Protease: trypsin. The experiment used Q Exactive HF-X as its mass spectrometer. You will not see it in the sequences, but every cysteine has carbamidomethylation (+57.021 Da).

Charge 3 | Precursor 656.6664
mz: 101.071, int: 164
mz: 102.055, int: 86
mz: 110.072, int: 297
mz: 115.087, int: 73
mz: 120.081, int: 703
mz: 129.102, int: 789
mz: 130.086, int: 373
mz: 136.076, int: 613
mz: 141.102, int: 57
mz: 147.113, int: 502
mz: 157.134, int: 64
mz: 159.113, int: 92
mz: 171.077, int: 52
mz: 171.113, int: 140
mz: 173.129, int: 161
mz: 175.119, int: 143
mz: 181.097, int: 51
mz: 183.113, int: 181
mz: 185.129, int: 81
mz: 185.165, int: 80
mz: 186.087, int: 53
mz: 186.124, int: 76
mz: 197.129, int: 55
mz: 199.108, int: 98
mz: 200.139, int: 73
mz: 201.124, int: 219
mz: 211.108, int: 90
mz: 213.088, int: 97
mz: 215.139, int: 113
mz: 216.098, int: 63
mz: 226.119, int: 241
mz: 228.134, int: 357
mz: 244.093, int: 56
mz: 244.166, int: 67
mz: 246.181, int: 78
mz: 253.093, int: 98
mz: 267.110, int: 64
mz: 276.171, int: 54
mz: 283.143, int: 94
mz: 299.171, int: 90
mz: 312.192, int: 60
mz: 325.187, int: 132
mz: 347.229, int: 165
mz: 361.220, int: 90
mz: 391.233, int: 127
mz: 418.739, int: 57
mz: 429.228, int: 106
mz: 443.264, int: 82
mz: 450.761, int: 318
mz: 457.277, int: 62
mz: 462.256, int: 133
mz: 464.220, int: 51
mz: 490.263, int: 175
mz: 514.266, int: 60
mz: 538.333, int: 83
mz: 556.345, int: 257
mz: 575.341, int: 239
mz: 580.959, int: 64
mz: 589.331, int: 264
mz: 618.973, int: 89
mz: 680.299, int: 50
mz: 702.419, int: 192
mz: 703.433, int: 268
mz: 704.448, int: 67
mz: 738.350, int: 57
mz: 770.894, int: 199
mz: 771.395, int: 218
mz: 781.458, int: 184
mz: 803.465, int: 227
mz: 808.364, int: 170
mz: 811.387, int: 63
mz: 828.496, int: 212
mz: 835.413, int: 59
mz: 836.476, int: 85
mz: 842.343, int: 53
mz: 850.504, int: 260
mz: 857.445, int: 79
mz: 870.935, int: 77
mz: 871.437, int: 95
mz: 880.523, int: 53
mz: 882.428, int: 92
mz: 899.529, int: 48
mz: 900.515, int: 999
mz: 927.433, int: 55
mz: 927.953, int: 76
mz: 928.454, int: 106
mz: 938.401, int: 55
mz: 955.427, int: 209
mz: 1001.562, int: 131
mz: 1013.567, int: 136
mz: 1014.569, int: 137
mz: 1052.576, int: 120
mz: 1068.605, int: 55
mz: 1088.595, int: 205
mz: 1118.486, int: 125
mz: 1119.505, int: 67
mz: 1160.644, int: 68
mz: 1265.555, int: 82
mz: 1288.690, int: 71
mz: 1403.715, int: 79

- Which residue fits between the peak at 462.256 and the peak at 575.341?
  For a gap of 113.085, the match is leucine or isoleucine (L/I), with residue mass 113.084.

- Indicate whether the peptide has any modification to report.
  No modifications to list.

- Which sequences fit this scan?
  LNAEHDGAFYFKIDTVK - 0.99

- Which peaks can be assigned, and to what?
  102.055 imm(E) | 110.072 imm(H) | 120.081 imm(F) | 129.102 y1-H2O | 130.086 y1-NH3 | 136.076 imm(Y) | 147.113 y1 | 200.139 a2 | 211.108 b2-NH3 | 228.134 b2 | 244.093 internal-DGA | 246.181 y2 | 283.143 b5++ | 299.171 b3 | 347.229 y3 | 462.256 y4 | 575.341 y5 | 580.959 y15+++ | 618.973 y16+++ | 680.299 b6 | 703.433 y6 | 770.894 y13++ | 771.395 y13++ 13C | 808.364 b8 | 811.387 b14++ | 835.413 y14++ | 850.504 y7 | 870.935 y15++ | 871.437 y15++ 13C | 927.433 a9 | 927.953 y16++ | 928.454 y16++ 13C | 938.401 b9-NH3 | 955.427 b9 | 1013.567 y8 | 1014.569 y8 13C | 1118.486 b10 | 1160.644 y9 | 1265.555 b11 | 1288.690 y11 | 1403.715 y12